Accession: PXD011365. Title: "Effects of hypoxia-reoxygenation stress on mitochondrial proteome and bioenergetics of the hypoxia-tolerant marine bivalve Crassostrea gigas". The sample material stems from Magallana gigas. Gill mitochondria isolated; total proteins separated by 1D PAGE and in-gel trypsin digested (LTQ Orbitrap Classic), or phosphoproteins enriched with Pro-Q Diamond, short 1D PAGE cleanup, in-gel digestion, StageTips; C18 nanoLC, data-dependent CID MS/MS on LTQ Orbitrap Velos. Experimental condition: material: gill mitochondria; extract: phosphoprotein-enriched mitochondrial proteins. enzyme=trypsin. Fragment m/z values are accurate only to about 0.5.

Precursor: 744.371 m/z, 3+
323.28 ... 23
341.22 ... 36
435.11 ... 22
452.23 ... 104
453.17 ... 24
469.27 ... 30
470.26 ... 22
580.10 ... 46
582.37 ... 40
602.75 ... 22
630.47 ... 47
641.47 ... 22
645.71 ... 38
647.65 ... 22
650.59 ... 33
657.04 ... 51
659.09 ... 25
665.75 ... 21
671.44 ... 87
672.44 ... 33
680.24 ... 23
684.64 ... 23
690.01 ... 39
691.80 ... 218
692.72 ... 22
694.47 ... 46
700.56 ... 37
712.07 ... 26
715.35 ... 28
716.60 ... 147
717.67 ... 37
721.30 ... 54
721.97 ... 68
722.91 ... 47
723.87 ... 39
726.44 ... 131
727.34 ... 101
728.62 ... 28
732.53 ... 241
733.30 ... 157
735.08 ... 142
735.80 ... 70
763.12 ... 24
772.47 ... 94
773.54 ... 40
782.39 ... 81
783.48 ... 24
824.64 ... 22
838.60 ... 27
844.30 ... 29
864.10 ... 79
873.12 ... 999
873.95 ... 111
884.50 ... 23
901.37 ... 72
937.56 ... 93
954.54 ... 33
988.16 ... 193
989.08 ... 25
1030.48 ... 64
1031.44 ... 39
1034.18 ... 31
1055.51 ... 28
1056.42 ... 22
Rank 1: QQTEPTDTATKEETPQTVVK
Estimated confidence: near certain
Chemical formula: C93H155N25O38
Theoretical neutral mass: 2230.0965 Da
Cleavages seen: 9 of 19
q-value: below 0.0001
Observed mass: 2230.091 Da
Fragment assignments: 630.47 is y11++, 671.44 is y6, 672.44 is y6 13C, 716.60 is y13++, 772.47 is y7, 773.54 is y7 13C, 782.39 is b7-H2O, 783.48 is b7-H2O 13C, 873.12 is y16++, 901.37 is b8, 937.56 is y17++, 988.16 is y18++, 1030.48 is y9, 1031.44 is y9 13C